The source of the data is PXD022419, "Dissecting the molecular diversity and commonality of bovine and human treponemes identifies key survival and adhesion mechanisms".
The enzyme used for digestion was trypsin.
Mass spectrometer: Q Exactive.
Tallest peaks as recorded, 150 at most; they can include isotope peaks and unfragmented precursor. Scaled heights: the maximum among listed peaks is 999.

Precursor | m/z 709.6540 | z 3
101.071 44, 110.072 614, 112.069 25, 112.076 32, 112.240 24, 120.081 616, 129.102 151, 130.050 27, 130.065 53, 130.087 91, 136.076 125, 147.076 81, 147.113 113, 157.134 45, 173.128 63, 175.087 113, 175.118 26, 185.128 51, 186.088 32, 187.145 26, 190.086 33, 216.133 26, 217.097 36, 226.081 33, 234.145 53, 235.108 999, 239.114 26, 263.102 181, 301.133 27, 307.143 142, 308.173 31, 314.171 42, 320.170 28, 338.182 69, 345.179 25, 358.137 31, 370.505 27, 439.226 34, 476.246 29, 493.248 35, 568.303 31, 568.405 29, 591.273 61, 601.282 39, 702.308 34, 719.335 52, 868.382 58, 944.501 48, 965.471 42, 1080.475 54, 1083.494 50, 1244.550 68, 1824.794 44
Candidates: {"DFENAGIHYDFVQDNQSK": "strong"}
Modified residues: none
Precursor error: +2.8 ppm
Share of listed intensity explained: 69%
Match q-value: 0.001
Protein: dTDP-4-dehydrorhamnose 3,5-epimerase (rfbC, S5ZJJ3)
Order not fixed by the main ion series: D1-F2, E3-D10, F11-V12, N15-Q16
Fragment annotation:
101.071  immonium Q
110.072  immonium H
120.081  immonium F
129.102  y1-H2O
130.087  y1-NH3
136.076  immonium Y
147.113  y1
186.088  internal-NA
216.133  y2-H2O
234.145  y2
235.108  a2
263.102  b2
308.173  internal-GIH
345.179  y3-NH3
358.137  internal-QDN
476.246  y4
591.273  y5
702.308  y6-NH3
719.335  y6
965.471  y8